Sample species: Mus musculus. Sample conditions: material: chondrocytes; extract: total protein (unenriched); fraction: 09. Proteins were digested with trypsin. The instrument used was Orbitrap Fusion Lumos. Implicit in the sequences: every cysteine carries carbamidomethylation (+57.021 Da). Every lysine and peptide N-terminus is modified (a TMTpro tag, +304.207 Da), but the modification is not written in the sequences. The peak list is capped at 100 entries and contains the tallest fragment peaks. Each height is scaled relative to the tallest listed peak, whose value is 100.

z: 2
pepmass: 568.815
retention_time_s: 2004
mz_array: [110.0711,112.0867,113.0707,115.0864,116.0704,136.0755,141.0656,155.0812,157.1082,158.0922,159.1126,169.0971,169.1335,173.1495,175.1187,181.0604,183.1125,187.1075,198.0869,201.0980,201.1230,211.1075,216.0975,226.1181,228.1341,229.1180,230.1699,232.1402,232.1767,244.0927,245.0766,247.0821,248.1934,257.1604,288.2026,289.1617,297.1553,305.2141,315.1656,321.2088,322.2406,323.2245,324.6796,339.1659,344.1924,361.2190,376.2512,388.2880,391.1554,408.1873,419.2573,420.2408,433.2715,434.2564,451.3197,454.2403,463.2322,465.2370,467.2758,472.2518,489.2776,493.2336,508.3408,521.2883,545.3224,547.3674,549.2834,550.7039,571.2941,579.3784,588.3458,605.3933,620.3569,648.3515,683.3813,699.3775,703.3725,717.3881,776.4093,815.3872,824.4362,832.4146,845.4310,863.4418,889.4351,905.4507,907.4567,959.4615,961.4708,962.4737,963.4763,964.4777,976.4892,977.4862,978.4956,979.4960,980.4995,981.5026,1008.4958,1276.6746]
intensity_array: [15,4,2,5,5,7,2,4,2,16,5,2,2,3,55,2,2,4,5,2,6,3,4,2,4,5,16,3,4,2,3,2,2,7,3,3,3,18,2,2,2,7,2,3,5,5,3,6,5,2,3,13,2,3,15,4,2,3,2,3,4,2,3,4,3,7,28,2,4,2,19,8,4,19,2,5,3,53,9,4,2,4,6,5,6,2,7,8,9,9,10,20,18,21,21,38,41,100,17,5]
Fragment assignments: 175.1187: y1, 361.2190: y3, 489.2776: y4, 588.3458: y5, 717.3881: y6, 420.2408: b1, 549.2834: b2, 648.3515: b3, 776.4093: b4, 863.4418: b5, 157.1082: y1-H2O, 158.0922: y1-NH3, 257.1604: y2-NH3, 344.1924: y3-NH3, 472.2518: y4-NH3, 699.3775: y6-H2O, 845.4310: b5-H2O, 521.2883: a2, 620.3569: a3, 297.1553: int(VQS-H2O), 315.1656: int(VQS), 112.0867: immonium R-NH3, 305.2141: cleaved tag
Rank 1: DEVQSVR (0.99)
Molecular formula: C41[13C]7H82N12[15N]2O17
Matched intensity: 33%
Bond coverage: 6 of 6
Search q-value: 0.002
Source protein: ATP-dependent RNA helicase DHX33 (Dhx33, Q80VY9)
Location: 534-540
Stretches of unproven order: none